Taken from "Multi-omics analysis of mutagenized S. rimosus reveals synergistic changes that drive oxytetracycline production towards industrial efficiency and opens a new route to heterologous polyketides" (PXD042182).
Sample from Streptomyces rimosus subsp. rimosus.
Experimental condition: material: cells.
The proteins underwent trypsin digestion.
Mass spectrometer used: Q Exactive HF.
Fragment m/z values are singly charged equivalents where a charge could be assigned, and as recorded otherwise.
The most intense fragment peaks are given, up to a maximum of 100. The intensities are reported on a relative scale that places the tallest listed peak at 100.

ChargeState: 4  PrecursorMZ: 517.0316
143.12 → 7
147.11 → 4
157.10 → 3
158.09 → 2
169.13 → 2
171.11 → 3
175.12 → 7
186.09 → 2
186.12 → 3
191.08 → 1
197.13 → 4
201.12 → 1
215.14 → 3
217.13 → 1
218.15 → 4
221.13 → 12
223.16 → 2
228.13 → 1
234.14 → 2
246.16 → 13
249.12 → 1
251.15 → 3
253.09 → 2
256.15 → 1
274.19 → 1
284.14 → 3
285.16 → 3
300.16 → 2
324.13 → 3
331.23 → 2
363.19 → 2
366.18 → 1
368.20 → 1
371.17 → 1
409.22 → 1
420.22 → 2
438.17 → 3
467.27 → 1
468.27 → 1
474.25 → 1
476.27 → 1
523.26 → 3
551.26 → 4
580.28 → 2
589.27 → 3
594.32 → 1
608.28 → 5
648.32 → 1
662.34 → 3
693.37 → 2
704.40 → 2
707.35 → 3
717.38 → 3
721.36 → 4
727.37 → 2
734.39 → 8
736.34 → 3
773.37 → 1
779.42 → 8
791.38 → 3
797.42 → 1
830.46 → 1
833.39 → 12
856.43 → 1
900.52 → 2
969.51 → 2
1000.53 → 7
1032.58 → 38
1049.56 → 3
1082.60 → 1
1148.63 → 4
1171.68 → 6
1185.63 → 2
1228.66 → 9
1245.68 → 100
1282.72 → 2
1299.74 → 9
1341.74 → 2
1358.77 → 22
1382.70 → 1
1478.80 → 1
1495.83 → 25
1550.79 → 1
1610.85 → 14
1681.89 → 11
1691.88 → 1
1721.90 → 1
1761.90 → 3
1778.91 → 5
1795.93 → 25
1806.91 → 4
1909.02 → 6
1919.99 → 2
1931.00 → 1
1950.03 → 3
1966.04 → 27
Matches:
1) VGINADHLPVNRPHAVEAR	99%
Modified residues: none
Calculated mass: 2064.0977 Da
Precursor mass error: -0.2 ppm
Intensity explained: 62%
Organism: Streptomyces rimosus
Order not fixed by the main ion series: P13-E17
Fragment annotation: 143.12 is internal GI-CO; 157.10 is b2+; 158.09 is y1-NH3+; 169.13 is internal PV-CO; 171.11 is internal GI; 175.12 is y1+; 186.09 is internal NA; 197.13 is internal PV; 223.16 is internal HL-CO; 228.13 is internal IN; 246.16 is y2+; 251.15 is internal HL; 253.09 is internal DH; 285.16 is internal GIN; 300.16 is internal AVE; 324.13 is internal ADH; 366.18 is internal DHL; 368.20 is internal NRP; 438.17 is internal NADH; 467.27 is internal PVNR; 468.27 is y8++; 707.35 is b7+; 779.42 is y7+; 797.42 is y14-NH3++; 1049.56 is y9+; 1148.63 is y10+; 1228.66 is y11-NH3+; 1245.68 is y11+; 1341.74 is y12-NH3+; 1358.77 is y12+; 1478.80 is y13-NH3+; 1495.83 is y13+; 1610.85 is y14+; 1681.89 is y15+; 1778.91 is y16-NH3+; 1795.93 is y16+; 1909.02 is y17+; 1966.04 is y18+